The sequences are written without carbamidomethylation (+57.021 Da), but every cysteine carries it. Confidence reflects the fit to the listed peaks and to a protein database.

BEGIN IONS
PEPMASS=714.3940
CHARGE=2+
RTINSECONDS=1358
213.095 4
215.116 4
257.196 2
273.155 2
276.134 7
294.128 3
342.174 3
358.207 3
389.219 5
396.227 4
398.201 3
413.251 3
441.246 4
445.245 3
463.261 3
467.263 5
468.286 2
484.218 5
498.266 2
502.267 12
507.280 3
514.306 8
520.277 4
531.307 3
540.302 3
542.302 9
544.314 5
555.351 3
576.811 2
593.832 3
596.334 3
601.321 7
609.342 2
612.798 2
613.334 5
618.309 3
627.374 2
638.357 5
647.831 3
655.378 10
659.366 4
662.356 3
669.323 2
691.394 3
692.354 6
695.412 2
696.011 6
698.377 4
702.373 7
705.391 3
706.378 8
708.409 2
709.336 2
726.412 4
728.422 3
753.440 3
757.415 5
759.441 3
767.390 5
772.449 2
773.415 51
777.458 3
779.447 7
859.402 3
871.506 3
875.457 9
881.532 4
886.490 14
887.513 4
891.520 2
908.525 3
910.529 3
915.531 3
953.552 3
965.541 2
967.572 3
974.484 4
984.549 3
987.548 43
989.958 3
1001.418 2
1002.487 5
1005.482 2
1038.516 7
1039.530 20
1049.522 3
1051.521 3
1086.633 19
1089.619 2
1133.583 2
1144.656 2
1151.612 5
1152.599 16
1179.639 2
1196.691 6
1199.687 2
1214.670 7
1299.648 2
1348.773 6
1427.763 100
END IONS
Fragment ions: 773.415 y8, 987.548 y10, 1086.633 y11, 886.490 y9, 502.267 y5, 655.378 b7, 542.302 b6, 1214.670 y12, 702.373 y7, 601.321 y6, 638.357 b7-NH3, 441.246 b5, 726.412 b8, 908.525 b10-H2O, 705.391 p-H2O^2, 358.207 y3, 342.174 b4, 445.245 y4, 413.251 a5, 273.155 internal GSK, 965.541 b11-H2O, 708.409 b8-H2O
Best hit: GGVQVTLATVGSKPN
Certainty: 99%
Calculated monoisotopic mass: 1426.7780 Da
Error: -3.2 ppm
Bond coverage: 10 of 14
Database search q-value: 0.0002
Measured neutral mass: 1426.773 Da

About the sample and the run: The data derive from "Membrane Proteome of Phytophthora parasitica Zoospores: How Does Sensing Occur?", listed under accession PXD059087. Organism: Phytophthora nicotianae. Recorded for this sample: material: zoospore flagella membrane fraction; time: zoospore stage; medium: V8 liquid medium, then 2% water agar for 7 days, zoospores released in water; extract: membrane-enriched (Mem-PER), SDS-PAGE gel band in-gel tryptic digest. The enzyme used for digestion was trypsin. The data come from timsTOF Pro.